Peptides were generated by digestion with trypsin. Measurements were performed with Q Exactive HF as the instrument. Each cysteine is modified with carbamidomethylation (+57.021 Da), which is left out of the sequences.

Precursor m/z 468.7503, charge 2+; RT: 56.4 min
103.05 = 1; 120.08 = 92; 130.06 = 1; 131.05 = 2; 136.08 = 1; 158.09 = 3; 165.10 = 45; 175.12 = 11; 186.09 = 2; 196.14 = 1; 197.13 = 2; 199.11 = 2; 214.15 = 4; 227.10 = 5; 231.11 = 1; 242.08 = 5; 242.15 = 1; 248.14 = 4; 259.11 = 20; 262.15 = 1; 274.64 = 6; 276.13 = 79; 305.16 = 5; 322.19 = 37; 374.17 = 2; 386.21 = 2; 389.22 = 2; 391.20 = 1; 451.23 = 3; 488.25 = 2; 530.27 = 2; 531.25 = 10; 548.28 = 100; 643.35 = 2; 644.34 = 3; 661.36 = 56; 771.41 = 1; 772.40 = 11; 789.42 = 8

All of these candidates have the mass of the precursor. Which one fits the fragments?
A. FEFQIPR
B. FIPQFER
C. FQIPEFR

FQIPEFR, choice C. Matched b and y ions per candidate: 2 for A, 3 for B and 9 for C.

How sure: almost certain, 99%
Peak labels: imm. F 120.08, y1-NH3+ 158.09, y1+ 175.12, PE-CO internal 199.11, QI-CO internal 214.15, PE internal 227.10, QI internal 242.15, a2+ 248.14, b2-NH3+ 259.11, y4++ 274.64, b2+ 276.13, y2-NH3+ 305.16, y2+ 322.19, PEF internal 374.17, y6-H2O++ 386.21, b3+ 389.22, y3+ 451.23, y4-H2O+ 530.27, y4-NH3+ 531.25, y4+ 548.28, y5-H2O+ 643.35, y5-NH3+ 644.34, y5+ 661.36, y6-H2O+ 771.41, y6-NH3+ 772.40, y6+ 789.42